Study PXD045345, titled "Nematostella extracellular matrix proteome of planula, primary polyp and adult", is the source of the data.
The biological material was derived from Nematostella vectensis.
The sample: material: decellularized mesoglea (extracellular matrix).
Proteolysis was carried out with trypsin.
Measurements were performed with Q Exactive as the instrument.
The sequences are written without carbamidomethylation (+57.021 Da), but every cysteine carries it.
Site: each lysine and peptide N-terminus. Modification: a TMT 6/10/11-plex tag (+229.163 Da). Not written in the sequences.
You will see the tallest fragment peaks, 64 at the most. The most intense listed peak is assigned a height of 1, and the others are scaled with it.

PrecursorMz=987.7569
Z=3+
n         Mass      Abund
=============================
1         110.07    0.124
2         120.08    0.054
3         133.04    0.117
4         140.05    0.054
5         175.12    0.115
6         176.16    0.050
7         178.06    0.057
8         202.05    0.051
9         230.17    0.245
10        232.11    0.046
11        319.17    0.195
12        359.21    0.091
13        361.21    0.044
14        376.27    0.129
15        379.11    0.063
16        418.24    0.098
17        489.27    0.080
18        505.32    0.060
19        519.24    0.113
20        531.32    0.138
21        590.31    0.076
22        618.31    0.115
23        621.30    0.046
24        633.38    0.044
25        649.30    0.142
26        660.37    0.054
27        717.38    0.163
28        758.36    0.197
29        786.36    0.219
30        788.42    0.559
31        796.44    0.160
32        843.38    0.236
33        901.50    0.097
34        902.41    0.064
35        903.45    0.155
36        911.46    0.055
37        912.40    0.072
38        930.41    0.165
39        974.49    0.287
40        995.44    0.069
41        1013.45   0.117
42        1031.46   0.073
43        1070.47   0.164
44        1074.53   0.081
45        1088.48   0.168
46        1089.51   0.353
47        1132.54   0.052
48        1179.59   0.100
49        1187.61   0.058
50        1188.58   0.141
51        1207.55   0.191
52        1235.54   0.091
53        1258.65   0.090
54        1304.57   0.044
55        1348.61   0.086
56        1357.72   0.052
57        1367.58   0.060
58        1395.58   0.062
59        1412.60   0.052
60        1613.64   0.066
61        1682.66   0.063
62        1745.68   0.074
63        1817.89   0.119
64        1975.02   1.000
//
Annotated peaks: 175.12 -> y1; 319.17 -> y3; 418.24 -> y4; 531.32 -> y5; 660.37 -> y6; 788.42 -> y8; 903.45 -> y9; 974.49 -> y10; 1089.51 -> y11; 1188.58 -> y12; 1348.61 -> y13; 361.21 -> b1; 489.27 -> b2; 649.30 -> b3; 1613.64 -> b11; 621.30 -> a3; 110.07 -> Imm-H; 120.08 -> Imm-F; 133.04 -> Imm-C(cam); 230.17 -> cleaved tag
Peptide: MQCH[+15.9949]GSTGFCW[+15.9949]CVDADGAELVGSR [40%]
Precursor neutral mass: 2960.249 Da